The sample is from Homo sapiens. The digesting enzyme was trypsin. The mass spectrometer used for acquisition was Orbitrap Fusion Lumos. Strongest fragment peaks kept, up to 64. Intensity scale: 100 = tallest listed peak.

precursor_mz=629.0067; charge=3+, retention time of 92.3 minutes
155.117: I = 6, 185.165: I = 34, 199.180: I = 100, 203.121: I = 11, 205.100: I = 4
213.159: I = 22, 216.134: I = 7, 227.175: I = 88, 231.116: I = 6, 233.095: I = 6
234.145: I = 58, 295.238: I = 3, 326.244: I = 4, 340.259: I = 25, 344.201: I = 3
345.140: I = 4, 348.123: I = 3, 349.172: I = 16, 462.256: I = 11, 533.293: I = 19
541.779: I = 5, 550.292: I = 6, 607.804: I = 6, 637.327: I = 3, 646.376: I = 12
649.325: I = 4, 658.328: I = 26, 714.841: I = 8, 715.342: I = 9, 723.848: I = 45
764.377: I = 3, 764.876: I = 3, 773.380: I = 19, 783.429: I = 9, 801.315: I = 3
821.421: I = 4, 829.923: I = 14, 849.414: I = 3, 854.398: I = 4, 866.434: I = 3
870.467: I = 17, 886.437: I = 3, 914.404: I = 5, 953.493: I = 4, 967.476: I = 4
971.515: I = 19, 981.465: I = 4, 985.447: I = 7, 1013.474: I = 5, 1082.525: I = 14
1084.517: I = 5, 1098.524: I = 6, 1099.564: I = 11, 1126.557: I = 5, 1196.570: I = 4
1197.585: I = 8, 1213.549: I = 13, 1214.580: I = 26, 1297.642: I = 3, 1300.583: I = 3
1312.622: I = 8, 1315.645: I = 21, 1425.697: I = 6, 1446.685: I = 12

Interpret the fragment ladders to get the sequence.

A precursor at m/z 629.0067 with charge 3+ means a neutral mass of 1883.998 Da.

From the C-terminus, the y series, with water plus one proton (19.018) as its origin:
y2 234.145: +215.127 = a gap that fits K + S (order open)
y3 349.172: +115.027 = D
y4 462.256: +113.084 = L/I
y5 533.293: +71.037 = A
y6 646.376: +113.083 = L/I
y7 783.429: +137.053 = H
y8 870.467: +87.038 = S
y9 971.515: +101.048 = T
y10 1099.564: +128.049 = Q
y12 1315.645: +216.081 = a gap that fits D + T, or E + S (order open)
y13 1446.685: +131.040 = M
Step from the final y ion to the whole peptide (MH+): 438.32 = an unassigned stretch

The b series is read from the N-terminus and starts from a proton (1.007):
b2 227.175: +226.168 = a mass that would fit L/I + L/I
b3 340.259: +113.084 = L/I

Given the precursor mass, the b ion at 340.259 and the y ion at 1446.685 break bonds that are 99.07 apart: V

Reading, N- to C-terminus: [gap 226.168]LVM[gap 216.081]QTSHLALD[gap 215.127] (unresolved stretches are given as masses). L stands for leucine or isoleucine, which have the same mass.

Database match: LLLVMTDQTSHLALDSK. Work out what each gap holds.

LL accounts for the 226.168 gap (calc. 226.168).
TD accounts for the 216.081 gap (calc. 216.075).
SK accounts for the 215.127 gap (calc. 215.127).
Calculated mass 1884.003 Da; observed 1883.998 Da.

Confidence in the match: confident, 99%
Peak assignments:
mz,ion
185.165,int LV-CO
199.180,a2
203.121,int VM-CO
205.100,int MT-CO
213.159,int LV
216.134,y2-H2O
227.175,b2
231.116,int VM
233.095,int MT
234.145,y2
326.244,int LLV
340.259,b3
344.201,int LVM
345.140,int TDQ
348.123,int MTD
349.172,y3
462.256,y4
533.293,y5
541.779,y10-NH3 2+
550.292,y10 2+
607.804,y11 2+
646.376,y6
649.325,y12-H2O 2+
658.328,y12 2+
714.841,y13-H2O 2+
715.342,y13-H2O 2+ isotope
723.848,y13 2+
764.377,y14-H2O 2+
764.876,y14-H2O 2+ isotope
773.380,y14 2+
783.429,y7
829.923,y15 2+
870.467,y8
971.515,y9
1099.564,y10
1297.642,y12-H2O
1315.645,y12
1446.685,y13